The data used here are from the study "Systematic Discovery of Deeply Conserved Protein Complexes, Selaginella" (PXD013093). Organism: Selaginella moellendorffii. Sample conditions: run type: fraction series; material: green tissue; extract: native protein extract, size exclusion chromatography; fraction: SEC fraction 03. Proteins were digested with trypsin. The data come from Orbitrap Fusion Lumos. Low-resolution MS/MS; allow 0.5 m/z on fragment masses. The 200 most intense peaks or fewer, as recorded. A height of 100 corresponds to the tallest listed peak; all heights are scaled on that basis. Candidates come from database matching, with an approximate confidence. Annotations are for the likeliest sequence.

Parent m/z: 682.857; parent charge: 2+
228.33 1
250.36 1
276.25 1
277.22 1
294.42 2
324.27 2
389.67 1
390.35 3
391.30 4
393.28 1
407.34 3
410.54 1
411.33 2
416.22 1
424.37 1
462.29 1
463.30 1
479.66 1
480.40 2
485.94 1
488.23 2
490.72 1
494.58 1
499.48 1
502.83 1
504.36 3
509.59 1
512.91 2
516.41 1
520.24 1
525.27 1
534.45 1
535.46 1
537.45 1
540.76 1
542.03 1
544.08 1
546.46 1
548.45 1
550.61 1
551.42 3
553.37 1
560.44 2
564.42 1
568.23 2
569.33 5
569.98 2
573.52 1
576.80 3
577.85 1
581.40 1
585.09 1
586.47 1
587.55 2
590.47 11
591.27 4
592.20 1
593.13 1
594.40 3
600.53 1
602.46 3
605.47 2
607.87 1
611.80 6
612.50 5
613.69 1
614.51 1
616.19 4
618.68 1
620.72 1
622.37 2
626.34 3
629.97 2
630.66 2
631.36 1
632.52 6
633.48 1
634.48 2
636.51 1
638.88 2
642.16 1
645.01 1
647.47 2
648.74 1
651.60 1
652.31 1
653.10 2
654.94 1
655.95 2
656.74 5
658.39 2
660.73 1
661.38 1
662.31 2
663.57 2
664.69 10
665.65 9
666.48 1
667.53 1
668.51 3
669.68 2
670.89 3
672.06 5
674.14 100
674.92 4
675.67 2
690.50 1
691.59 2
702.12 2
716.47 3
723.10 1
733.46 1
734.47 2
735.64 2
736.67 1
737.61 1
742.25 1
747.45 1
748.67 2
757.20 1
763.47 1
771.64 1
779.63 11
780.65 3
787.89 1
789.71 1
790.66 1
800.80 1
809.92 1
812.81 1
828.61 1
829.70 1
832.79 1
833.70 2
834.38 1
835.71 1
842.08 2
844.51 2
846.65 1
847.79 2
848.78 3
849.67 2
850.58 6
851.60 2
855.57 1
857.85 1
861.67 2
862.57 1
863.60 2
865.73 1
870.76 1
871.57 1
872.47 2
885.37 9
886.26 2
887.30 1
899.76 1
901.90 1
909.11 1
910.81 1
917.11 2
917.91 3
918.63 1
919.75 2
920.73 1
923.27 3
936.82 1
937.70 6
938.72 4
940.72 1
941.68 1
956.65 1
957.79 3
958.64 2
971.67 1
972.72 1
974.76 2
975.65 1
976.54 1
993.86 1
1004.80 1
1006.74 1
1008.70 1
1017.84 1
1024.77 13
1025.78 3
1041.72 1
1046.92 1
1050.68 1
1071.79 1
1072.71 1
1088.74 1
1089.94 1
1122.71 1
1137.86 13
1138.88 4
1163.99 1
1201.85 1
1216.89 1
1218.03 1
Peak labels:
ion	m/z
y3	391.30
y4	504.36
y5	632.52
y6	779.63
y6++	390.35
y7	850.58
y8	937.70
y9	1024.77
y10	1137.86
b9	974.76
y8-H2O	919.75
b7-NH3	716.47
b8-NH3	844.51
b9-NH3	957.79
precursor-H2O++	674.14
y5 13C	633.48
y6 13C	780.65
y7 13C	851.60
y8-H2O 13C	920.73
y8 13C	938.72
b9-NH3 13C	958.64
b9 13C	975.65
y9 13C	1025.78
y10 13C	1138.88
Candidates:
1) QVLSSAFQIDEK 0.99
Mods: none | Formula: C60H97N15O21 | Intensity explained: 41% | Cleavages seen: 8 of 11 | Source protein: Cupin type-1 domain-containing protein (SELMODRAFT_159799, D8SZZ4) | Taxon: Selaginella moellendorffii | Observed mass: 1363.699 Da | Order not fixed by the main ion series: Q1-V2, D10-K12